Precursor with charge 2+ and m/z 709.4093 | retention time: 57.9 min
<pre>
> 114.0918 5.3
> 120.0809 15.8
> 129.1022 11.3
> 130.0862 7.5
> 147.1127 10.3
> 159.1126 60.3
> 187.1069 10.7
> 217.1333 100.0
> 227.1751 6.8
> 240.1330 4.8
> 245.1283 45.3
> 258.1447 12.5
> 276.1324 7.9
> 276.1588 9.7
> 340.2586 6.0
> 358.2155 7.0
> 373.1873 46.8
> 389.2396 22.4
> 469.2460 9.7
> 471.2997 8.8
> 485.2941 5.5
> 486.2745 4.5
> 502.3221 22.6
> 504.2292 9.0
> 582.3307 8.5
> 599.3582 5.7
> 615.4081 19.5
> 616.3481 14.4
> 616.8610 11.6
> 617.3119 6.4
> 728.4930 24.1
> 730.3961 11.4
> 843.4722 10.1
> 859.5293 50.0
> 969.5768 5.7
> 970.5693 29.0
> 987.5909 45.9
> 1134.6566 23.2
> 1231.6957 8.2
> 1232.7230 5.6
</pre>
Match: SVPFQMLLLLEK
Estimated probability: 99%
PTMs: none | Formula: C67H112N14O17S | Calculated monoisotopic mass: 1416.8051 Da | Explained intensity: 90% | Backbone bonds with an ion: 10 of 11 | Protein: Ubl carboxyl-terminal hydrolase 18 (USP18, Q9UMW8) | Location: 98-109 | Taxon: Homo sapiens | Residues the ladder does not order: S1-V2
Annotated peaks: y(1) at 147.1127, y(2) at 276.1588, y(3) at 389.2396, y(4) at 502.3221, y(5) at 615.4081, y(6) at 728.4930, y(7) at 859.5293, y(8) at 987.5909, y(9) at 1134.6566, y(10) at 1231.6957, b(2) at 187.1069, y(1)-18 at 129.1022, y(1)-17 at 130.0862, y(2)-18 at 258.1447, y(4)-17 at 485.2941, y(8)-18 at 969.5768, y(8)-17 at 970.5693, a(2) at 159.1126, int PF-28 at 217.1333, int LL at 227.1751, int PF at 245.1283, int FQ at 276.1324, int LLL at 340.2586, int MLL at 358.2155, int PFQ at 373.1873, int MLLL at 471.2997, int QMLL at 486.2745, int PFQM at 504.2292, int PFQML at 617.3119, int PFQMLL at 730.3961, imm F at 120.0809

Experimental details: Species of origin: Homo sapiens. Proteins were proteolysed with trypsin. The method of fragmentation was HCD.